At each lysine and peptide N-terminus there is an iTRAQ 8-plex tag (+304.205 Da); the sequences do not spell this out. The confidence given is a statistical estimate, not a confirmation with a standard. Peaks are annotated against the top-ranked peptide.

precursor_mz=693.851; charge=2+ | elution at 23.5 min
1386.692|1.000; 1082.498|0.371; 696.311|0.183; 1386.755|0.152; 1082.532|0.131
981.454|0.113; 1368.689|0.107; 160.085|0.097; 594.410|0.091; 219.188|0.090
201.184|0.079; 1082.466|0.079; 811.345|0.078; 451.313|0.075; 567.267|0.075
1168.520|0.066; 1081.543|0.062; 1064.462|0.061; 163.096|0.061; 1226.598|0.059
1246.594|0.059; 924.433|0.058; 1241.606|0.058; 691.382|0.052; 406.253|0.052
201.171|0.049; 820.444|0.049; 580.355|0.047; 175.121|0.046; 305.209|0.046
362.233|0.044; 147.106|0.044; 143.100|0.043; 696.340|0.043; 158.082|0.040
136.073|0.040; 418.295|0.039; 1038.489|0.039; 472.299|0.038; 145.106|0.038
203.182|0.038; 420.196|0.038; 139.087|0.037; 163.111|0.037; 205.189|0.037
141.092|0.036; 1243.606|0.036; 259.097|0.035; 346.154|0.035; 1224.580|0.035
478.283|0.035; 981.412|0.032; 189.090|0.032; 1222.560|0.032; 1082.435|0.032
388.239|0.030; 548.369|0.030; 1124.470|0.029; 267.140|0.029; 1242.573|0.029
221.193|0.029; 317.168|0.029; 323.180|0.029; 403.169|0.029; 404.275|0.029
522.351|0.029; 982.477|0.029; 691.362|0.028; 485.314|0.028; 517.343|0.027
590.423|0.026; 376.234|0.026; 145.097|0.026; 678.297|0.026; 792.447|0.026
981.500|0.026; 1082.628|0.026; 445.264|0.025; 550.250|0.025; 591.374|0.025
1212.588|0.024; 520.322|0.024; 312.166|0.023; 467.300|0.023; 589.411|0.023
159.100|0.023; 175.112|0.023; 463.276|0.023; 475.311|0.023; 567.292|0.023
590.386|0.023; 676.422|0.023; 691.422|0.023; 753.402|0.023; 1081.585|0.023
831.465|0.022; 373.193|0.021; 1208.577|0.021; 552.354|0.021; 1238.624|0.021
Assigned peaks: y1 +R = 175.12, y4 +GGM = 420.20, y5 +F = 567.27, y6 +E = 696.31, y7 +D = 811.35, y8 +L = 924.43, y9 +G = 981.45, b1 +T = 406.25, b2 +G = 463.28, b4 +LD = 691.38, b5 +E = 820.44, b8 +FGG = 1081.54, b9 +M = 1212.59, y3-NH3 = 346.15, y4-NH3 = 403.17, y5-NH3 = 550.25, y6-H2O = 678.30, b2-H2O = 445.26, a3 = 548.37, p = 1386.69, cleaved tag = 305.21
Sequence: TGLDEFGGMR
Assignment confidence: secure
Competing matches: none
Modified residues: only the fixed ones
Formula: C52[13C]7H95N16[15N]O19S
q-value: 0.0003
Protein: Acetylornithine deacetylase (TEU_10340, A0A097QW49)
Position in protein: 286-295
Neutral mass: 1385.687 Da
Residues whose order the peaks leave open: none

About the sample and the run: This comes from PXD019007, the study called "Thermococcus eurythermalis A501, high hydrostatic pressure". Organism: Thermococcus eurythermalis. Quantitative proteomics of the hyperthermophilic, piezophilic archaeon Thermococcus eurythermalis A501 under extreme stresses, here high hydrostatic pressure. Cells grown at 40 MPa (at 85°C and 95°C) were compared with the optimal condition (85°C, pH 7, 2.3% NaCl, 10 MPa), using quadruplicate cultures and 8-plex iTRAQ labelling. The peptides come from proteins digested with trypsin. Measurements were performed with TripleTOF 5600 as the instrument.